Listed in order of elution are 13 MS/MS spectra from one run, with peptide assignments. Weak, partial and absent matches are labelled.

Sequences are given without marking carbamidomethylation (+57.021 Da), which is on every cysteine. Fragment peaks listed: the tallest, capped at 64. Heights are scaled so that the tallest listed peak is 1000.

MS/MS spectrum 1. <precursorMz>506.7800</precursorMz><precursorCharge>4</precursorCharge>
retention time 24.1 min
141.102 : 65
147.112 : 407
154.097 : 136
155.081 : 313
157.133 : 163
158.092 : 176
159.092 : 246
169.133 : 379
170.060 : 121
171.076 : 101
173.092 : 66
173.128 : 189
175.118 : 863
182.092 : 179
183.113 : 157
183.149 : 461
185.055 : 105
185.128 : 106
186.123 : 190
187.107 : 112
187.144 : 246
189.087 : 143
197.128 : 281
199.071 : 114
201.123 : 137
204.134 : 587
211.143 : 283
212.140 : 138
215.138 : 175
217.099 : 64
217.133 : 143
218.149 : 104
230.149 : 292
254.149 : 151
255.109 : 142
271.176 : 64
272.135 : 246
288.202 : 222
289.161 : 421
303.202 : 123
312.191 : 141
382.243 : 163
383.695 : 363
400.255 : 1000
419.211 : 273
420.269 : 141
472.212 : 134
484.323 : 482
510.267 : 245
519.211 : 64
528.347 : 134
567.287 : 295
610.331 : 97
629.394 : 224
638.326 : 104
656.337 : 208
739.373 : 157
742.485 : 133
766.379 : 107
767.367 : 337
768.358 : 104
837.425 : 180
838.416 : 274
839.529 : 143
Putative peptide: Q[+0.9840]ALDRAEALSEPLTKPVGK
Assignment confidence: 70%
Could also be: QALDRAEALSEPLTKPVGK picked at isotope +1 - 30%
Deamidation and a 13C precursor both add about 1 Da.
What each peak is under the best match: y_1 147.112 | a_2 173.092 | y_2-H2O 186.123 | y_2-NH3 187.107 | y_2 204.134 | internal PVG 254.149 | y_3 303.202 | internal PLT 312.191 | y_4-H2O 382.243 | y_4 400.255 | y_8^2 420.269 | internal DRAE 472.212 | y_5 528.347 | b_5-H2O 567.287 | y_6 629.394 | b_6-H2O 638.326 | b_6 656.337 | y_7 742.485 | b_7-H2O 767.367 | b_7-NH3 768.358 | b_8-H2O 838.416 | y_8 839.529

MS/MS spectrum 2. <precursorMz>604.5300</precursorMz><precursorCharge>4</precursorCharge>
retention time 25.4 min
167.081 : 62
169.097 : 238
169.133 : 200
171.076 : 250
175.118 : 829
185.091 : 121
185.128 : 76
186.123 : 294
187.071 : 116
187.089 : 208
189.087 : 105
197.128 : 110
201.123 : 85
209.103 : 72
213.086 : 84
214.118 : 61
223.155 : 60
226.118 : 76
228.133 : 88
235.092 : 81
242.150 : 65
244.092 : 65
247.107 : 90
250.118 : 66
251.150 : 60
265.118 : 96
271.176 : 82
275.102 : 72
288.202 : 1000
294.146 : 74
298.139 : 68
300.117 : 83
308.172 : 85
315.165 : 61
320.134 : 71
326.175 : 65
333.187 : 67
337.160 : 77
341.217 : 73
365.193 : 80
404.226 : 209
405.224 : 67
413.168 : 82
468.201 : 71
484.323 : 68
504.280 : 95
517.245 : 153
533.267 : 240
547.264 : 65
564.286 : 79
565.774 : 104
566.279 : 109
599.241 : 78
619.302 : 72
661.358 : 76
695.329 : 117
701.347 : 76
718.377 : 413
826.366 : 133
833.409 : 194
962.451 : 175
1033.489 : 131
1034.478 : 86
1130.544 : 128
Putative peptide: MMQAHIN[+0.9840]PVFDPAEDGKEASAR
Assignment confidence: 55%
Could also be: MMQAHINPVFDPAEDGKEASAR picked at isotope +1 - 45%
Deamidation and a 13C precursor both add about 1 Da.
What each peak is under the best match: y_1 175.118 | a_2 235.092 | internal PAE 298.139 | internal GKE 315.165 | y_3 333.187 | internal QAH 337.160 | y_4 404.226 | internal DPAE 413.168 | internal MQAH 468.201 | y_10^2 517.245 | y_5 533.267 | y_11^2 565.774 | y_11^2 M+1 566.279 | b_5 599.241 | y_6 661.358 | y_7 718.377 | y_8 833.409 | y_9 962.451 | y_10 1033.489 | y_11 1130.544

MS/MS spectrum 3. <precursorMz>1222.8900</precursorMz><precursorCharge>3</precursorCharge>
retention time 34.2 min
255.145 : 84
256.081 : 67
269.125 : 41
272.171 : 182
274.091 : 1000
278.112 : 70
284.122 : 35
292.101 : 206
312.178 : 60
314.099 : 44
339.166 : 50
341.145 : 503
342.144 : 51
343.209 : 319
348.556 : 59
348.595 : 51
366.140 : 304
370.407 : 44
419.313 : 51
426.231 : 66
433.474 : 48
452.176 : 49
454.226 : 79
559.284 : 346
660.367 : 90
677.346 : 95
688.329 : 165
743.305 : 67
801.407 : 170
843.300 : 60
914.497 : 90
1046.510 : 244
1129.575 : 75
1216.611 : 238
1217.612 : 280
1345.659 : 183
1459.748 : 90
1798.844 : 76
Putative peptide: GPGGNEDGPQKLDSEADAEPQDLESTNLLESEAPR picked at isotope +1
Assignment confidence: 60%
Could also be: GPGGN[+0.9840]EDGPQKLDSEADAEPQDLESTNLLESEAPR - 15%; GPGGNEDGPQKLDSEADAEPQ[+0.9840]DLESTNLLESEAPR - 10%; GPGGNEDGPQ[+0.9840]KLDSEADAEPQDLESTNLLESEAPR - 5%
What each peak is under the best match: y_2-NH3 255.145 | b_4 269.125 | y_2 272.171 | internal PQD 341.145 | y_3 343.209 | b_5-NH3 366.140 | internal PQDL 454.226 | y_5 559.284 | y_6 688.329 | y_7 801.407 | y_8 914.497 | y_10 1129.575 | y_11 1216.611 | y_11 M+1 1217.612 | y_12 1345.659

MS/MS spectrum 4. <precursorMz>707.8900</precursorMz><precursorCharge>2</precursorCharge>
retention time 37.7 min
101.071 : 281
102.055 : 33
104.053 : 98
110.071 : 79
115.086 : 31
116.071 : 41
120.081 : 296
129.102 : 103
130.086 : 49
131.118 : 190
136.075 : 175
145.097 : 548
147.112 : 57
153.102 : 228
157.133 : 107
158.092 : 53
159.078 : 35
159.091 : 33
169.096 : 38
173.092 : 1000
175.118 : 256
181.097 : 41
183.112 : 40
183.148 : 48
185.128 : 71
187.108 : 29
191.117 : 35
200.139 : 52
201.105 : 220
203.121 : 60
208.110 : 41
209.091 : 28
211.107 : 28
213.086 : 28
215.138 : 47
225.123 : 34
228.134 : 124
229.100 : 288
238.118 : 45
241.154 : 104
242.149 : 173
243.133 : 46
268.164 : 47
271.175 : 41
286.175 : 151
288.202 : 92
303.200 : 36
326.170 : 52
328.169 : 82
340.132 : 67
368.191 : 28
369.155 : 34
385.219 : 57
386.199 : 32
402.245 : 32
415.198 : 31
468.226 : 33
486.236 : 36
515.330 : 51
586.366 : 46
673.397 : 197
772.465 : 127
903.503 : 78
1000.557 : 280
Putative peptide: TALQ[+0.9840]PMVSALNIR
Assignment confidence: 95%
Could also be: n/a
What each peak is: imm(M) 104.053 | a_2 145.097 | internal AL-CO 157.133 | y_1-NH3 158.092 | internal SA 159.078 | internal VS-H2O 169.096 | b_2 173.092 | y_1 175.118 | internal AL 185.128 | internal VS 187.108 | internal LN-CO 200.139 | internal PM-CO 201.105 | internal LQ[+0.9840]-CO 215.138 | internal LN 228.134 | internal PM 229.100 | internal LQ[+0.9840] 243.133 | b_3-H2O 268.164 | y_2-NH3 271.175 | b_3 286.175 | y_2 288.202 | internal PMV 328.169 | y_3-NH3 385.219 | internal SALN 386.199 | y_3 402.245 | internal PMVS 415.198 | internal PMVSA 486.236 | y_4 515.330 | y_5 586.366 | y_6 673.397 | y_7 772.465 | y_8 903.503 | y_9 1000.557

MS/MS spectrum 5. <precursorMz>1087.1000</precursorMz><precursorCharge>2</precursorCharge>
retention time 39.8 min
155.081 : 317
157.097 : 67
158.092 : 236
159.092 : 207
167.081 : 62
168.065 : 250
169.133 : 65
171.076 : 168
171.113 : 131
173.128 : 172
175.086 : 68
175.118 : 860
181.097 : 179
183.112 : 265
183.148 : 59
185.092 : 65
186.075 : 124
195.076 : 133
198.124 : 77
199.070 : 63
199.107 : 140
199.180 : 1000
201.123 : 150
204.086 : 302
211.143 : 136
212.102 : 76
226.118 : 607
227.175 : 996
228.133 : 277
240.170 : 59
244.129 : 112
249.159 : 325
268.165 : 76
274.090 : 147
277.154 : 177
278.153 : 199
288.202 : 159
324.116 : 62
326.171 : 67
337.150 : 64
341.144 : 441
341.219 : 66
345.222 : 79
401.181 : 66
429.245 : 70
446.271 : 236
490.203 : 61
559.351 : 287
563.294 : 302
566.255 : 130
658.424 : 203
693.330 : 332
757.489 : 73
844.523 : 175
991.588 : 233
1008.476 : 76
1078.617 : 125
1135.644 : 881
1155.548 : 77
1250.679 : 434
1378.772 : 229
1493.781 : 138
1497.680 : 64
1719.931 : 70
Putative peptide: ILLNPQDKDGSFSVVITGLR picked at isotope +1
Assignment confidence: 85%
Could also be: n/a
What each peak is: y_1-NH3 158.092 | internal GL 171.113 | y_1 175.118 | internal PQ-CO 198.124 | a_2 199.180 | internal NP 212.102 | internal PQ 226.118 | b_2 227.175 | internal LN 228.133 | internal DK 244.129 | y_2 288.202 | internal PQD 341.144 | internal LLN 341.219 | y_3 345.222 | y_4-NH3 429.245 | y_4 446.271 | y_5 559.351 | y_6 658.424 | y_7 757.489 | y_8 844.523 | y_9 991.588 | y_10 1078.617 | y_11 1135.644 | y_12 1250.679 | y_13 1378.772 | y_14 1493.781

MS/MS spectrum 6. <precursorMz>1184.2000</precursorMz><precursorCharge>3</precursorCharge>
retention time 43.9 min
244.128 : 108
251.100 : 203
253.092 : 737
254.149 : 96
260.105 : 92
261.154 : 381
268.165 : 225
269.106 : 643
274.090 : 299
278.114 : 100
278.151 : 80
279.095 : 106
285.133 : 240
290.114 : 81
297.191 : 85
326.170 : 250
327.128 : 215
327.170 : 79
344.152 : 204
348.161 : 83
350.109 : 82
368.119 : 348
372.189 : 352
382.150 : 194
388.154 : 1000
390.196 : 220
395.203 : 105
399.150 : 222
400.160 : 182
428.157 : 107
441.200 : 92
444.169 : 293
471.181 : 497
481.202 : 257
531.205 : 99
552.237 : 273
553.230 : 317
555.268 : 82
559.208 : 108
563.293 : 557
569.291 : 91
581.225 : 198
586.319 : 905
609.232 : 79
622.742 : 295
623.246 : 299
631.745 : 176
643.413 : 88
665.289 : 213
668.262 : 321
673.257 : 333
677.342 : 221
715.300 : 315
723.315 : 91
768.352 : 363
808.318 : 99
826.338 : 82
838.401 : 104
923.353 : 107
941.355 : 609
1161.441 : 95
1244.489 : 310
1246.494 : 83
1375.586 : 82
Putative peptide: HMHFDGTDYGTLLSQQMGMVYALDHDPVENK picked at isotope +1
Assignment confidence: 90%
Could also be: n/a
What each peak is: y_2-NH3 244.128 | b_2-H2O 251.100 | internal DH 253.092 | internal QM 260.105 | y_2 261.154 | b_2 269.106 | internal DY 279.095 | internal HF 285.133 | internal PVE 326.170 | internal DHD 368.119 | y_3-H2O 372.189 | b_3-H2O 388.154 | y_3 390.196 | internal HFD 400.160 | internal DPVE 441.200 | b_8^2 471.181 | internal LDHD 481.202 | internal MHFD 531.205 | b_4 553.230 | y_10^2 569.291 | b_10^2 581.225 | y_5 586.319 | b_11-H2O^2 622.742 | b_11-H2O^2 M+1 623.246 | b_11^2 631.745 | b_5 668.262 | b_7-H2O 808.318 | b_7 826.338 | y_7 838.401 | b_8-H2O 923.353 | b_8 941.355 | b_10 1161.441 | b_11-H2O 1244.489 | b_12 1375.586

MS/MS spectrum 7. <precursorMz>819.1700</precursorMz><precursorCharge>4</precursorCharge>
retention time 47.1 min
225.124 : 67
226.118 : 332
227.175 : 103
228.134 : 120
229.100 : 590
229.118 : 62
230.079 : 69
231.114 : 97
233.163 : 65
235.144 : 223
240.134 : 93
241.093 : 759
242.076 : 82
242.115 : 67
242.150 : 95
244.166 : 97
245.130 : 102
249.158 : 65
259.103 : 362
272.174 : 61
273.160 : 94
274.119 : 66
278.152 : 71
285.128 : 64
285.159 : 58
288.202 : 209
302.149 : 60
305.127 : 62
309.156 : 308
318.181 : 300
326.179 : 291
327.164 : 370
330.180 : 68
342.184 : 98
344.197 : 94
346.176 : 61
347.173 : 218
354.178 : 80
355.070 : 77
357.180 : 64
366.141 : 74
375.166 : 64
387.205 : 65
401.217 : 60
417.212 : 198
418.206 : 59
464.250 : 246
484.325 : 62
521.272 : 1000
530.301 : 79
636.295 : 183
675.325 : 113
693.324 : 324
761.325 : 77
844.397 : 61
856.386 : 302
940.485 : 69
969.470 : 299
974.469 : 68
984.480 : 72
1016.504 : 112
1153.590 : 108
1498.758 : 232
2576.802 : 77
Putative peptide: GNSIFGLAPMLSDTDKKPFTAILYGN[+0.9840]GPGYK
Assignment confidence: 90%
Could also be: n/a
What each peak is: internal GN[+0.9840]G 230.079 | b_3-H2O 241.093 | b_3-NH3 242.076 | internal GLA 242.150 | b_3 259.103 | internal IFG 318.181 | internal PML 342.184 | internal PFT 346.176 | b_4-H2O 354.178 | internal GPGY 375.166 | internal PFTA 417.212 | y_4 464.250 | y_5 521.272 | internal PFTAI 530.301 | y_6 636.295 | y_7 693.324 | y_8 856.386 | y_9 969.470 | y_11 1153.590 | y_14 1498.758

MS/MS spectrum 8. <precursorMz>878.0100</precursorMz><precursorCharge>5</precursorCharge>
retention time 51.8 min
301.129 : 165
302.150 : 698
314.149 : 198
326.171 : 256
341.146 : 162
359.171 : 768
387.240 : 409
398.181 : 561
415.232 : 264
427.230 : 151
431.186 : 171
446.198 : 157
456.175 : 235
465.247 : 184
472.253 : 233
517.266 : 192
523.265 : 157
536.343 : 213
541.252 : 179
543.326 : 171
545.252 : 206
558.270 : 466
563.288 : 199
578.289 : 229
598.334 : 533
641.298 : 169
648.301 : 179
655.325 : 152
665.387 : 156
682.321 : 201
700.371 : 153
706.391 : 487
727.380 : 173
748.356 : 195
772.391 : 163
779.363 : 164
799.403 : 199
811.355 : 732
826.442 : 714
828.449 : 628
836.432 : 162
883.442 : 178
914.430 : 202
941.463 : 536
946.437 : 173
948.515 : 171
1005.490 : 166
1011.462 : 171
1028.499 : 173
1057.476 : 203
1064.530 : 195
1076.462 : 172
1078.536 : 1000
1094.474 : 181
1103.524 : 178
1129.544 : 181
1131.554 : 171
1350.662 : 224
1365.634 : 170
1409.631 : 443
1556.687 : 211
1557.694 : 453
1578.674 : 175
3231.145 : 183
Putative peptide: MAGLNAIQTYVPWNFHEPWPGQYQFSEDHDVEYFLR picked at isotope +1
Assignment confidence: 85%
Could also be: n/a
What each peak is: internal PWN 398.181 | internal NAIQ 427.230 | b_6-NH3 541.252 | internal PWNF 545.252 | b_6 558.270 | y_4 598.334 | y_5 727.380 | b_8 799.403 | internal PWNFHE 811.355 | y_6 826.442 | b_9-NH3 883.442 | y_7 941.463 | y_8 1078.536 | y_11 1409.631 | y_12 1556.687 | y_12 M+1 1557.694

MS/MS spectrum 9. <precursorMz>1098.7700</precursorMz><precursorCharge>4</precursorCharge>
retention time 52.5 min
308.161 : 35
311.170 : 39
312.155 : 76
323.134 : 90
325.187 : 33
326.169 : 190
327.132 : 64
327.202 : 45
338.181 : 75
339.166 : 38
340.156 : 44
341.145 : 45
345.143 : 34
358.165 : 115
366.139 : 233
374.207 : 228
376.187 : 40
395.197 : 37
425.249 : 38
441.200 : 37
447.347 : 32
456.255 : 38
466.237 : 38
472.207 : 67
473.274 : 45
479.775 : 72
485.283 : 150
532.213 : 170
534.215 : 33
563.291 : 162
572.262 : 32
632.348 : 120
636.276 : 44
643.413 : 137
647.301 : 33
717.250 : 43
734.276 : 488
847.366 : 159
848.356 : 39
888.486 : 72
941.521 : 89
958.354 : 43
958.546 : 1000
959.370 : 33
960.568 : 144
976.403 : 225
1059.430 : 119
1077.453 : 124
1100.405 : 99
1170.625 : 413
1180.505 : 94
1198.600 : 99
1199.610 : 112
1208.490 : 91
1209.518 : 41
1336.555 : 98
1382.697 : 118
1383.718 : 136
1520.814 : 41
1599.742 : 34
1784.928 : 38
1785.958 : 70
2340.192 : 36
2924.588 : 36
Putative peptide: REMDSDIETMQQTIEDLEVASDPLYVPDPDPTKFPVNR picked at isotope +1
Assignment confidence: 90%
Could also be: n/a
What each peak is: y_5-NH3^2 308.161 | internal PVN 311.170 | internal VPD 312.155 | internal DPL 326.169 | internal PTK 327.202 | internal PLY 374.207 | internal PLYV 473.274 | y_8^2 479.775 | y_4 485.283 | b_4 532.213 | y_5 632.348 | b_6-NH3 717.250 | b_6 734.276 | b_7 847.366 | y_8-NH3 941.521 | y_8 958.546 | b_8-NH3 959.370 | b_8 976.403 | b_9-H2O 1059.430 | b_9 1077.453 | y_10 1170.625 | b_10 1208.490 | b_11 1336.555 | y_12 1382.697

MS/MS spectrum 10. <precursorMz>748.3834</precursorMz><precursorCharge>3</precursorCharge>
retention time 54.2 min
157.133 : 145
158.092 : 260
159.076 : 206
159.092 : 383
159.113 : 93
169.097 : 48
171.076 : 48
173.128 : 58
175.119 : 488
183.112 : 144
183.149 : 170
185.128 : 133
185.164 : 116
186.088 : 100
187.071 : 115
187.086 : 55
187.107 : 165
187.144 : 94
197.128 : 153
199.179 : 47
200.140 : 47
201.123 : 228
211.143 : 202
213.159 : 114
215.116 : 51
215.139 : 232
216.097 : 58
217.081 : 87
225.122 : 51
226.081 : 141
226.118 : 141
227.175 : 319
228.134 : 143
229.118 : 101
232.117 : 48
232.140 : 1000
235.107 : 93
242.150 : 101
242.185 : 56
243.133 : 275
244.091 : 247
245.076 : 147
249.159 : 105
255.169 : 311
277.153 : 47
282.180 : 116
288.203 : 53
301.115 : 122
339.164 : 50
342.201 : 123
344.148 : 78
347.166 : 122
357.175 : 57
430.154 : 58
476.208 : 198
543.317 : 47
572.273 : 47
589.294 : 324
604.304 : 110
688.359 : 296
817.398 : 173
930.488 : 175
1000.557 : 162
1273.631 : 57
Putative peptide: N[+0.9840]ANELSVLKDEVLEVLEDGR
Assignment confidence: 55%
Could also be: NAN[+0.9840]ELSVLKDEVLEVLEDGR - 40%
The fragments leave the site open.
What each peak is under the best match: y_1-NH3 158.092 | a_2 159.076 | y_1 175.119 | b_2 187.071 | y_2-NH3 215.116 | y_2 232.140 | b_3 301.115 | internal NEL-H2O 339.164 | internal EVL 342.201 | y_3 347.166 | internal NEL 357.175 | b_4 430.154 | y_4 476.208 | y_5-NH3 572.273 | y_5 589.294 | y_6 688.359 | y_7 817.398 | y_8 930.488 | y_11 1273.631

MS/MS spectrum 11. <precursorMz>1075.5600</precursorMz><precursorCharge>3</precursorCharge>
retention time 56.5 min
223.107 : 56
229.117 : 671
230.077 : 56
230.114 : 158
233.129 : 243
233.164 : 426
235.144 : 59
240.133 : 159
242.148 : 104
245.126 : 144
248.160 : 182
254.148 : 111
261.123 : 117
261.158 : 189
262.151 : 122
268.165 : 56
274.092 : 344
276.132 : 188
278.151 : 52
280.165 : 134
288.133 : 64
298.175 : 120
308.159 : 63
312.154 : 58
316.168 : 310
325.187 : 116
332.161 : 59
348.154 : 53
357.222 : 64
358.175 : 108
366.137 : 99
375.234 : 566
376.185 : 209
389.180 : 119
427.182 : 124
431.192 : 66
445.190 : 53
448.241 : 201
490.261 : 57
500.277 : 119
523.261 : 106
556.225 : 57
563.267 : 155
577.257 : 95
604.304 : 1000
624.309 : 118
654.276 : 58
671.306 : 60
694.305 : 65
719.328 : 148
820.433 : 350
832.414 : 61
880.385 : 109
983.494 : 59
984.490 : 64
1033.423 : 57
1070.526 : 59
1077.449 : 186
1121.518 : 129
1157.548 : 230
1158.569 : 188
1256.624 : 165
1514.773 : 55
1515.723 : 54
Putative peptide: IDANQELLAIGLTNMLGSLVSSYPVTGSFGR picked at isotope +1
Assignment confidence: 90%
Could also be: n/a
What each peak is: b_2 229.117 | y_5 523.261 | y_6 624.309 | b_6-NH3 654.276 | b_6 671.306 | y_8 820.433 | y_9 983.494 | y_9 M+1 984.490 | y_10 1070.526 | y_11 1157.548 | y_12 1256.624

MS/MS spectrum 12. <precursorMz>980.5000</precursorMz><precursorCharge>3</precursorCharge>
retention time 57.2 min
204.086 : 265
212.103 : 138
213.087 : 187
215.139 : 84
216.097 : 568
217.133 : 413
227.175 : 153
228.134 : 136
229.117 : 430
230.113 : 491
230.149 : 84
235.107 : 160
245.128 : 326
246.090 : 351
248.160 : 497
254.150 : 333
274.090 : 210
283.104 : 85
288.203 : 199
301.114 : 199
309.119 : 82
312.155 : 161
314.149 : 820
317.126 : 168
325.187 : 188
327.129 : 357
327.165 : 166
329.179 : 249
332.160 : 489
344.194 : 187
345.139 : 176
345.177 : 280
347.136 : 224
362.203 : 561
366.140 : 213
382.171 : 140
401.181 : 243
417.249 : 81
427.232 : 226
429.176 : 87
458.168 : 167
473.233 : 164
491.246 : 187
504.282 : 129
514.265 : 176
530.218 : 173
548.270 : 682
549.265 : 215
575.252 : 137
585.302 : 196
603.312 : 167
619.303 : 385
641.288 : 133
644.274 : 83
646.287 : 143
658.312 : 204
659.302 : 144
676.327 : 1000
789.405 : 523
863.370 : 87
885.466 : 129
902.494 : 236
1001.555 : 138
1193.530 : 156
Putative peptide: VETNMAFSPFSIASLLTQ[+0.9840]VLLGAGENTK
Assignment confidence: 60%
Could also be: VETNMAFSPFSIASLLTQVLLGAGENTK picked at isotope +1 - 25%
Deamidation and a 13C precursor both add about 1 Da.
What each peak is under the best match: internal LT 215.139 | internal TN 216.097 | internal PF-CO 217.133 | internal LL 227.175 | b_2 229.117 | y_2-H2O 230.149 | internal FS 235.107 | internal PF 245.128 | internal NM 246.090 | y_2 248.160 | internal GEN-H2O 283.104 | internal GEN 301.114 | b_3-H2O 312.155 | internal FSP-H2O 314.149 | internal NMA 317.126 | internal ETN-H2O 327.129 | internal FSP 332.160 | y_3-H2O 344.194 | internal ETN 345.139 | y_3-NH3 345.177 | internal TNM 347.136 | y_3 362.203 | y_4-H2O 473.233 | y_4 491.246 | y_5 548.270 | b_5 575.252 | internal PFSIAS 603.312 | y_6 619.303 | b_6 646.287 | y_7-H2O 658.312 | y_7-NH3 659.302 | y_7 676.327 | y_8 789.405 | b_8-NH3 863.370 | y_9-NH3 885.466 | y_9 902.494 | y_10 1001.555 | b_11-H2O 1193.530

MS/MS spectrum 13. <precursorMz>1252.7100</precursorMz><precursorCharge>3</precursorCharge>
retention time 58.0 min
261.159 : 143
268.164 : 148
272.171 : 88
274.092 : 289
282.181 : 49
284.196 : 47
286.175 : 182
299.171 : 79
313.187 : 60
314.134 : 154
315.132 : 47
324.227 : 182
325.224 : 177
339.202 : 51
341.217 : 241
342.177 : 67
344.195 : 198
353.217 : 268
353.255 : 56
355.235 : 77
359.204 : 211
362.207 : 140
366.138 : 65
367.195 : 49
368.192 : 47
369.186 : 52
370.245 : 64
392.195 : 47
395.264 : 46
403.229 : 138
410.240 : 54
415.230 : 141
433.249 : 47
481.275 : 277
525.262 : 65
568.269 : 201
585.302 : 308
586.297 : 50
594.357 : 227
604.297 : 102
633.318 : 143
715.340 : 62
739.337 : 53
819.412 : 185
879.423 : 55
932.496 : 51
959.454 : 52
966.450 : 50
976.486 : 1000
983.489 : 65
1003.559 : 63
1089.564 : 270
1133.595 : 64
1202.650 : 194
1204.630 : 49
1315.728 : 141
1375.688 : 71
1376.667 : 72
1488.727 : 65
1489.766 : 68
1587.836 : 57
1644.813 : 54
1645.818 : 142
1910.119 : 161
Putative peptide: NLLANVDGWPILLGLTGVPAALQLLLLPFFPESPR picked at isotope +1
Assignment confidence: 80%
Could also be: NLLANVDGWPILLGLTGVPAALQ[+0.9840]LLLLPFFPESPR - 5%
Deamidation and a 13C precursor both add about 1 Da.
What each peak is under the best match: internal VPA 268.164 | y_2 272.171 | internal LLG 284.196 | internal LAN 299.171 | internal ALQ 313.187 | internal PES 314.134 | internal PIL 324.227 | internal VPAA 339.202 | b_3 341.217 | y_3-NH3 342.177 | internal PAAL 353.217 | internal LQL 355.235 | y_3 359.204 | internal PFF 392.195 | internal PAALQ 481.275 | y_5-NH3 568.269 | y_5 585.302 | internal PAALQL 594.357 | y_6-NH3 715.340 | y_7 879.423 | y_8-NH3 959.454 | b_9-NH3 966.450 | y_8 976.486 | b_9 983.489 | y_9 1089.564 | y_10 1202.650 | y_11 1315.728

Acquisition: In terms of species, the sample is from Homo sapiens. Proteins were subjected to digestion with trypsin. Fragmentation = HCD.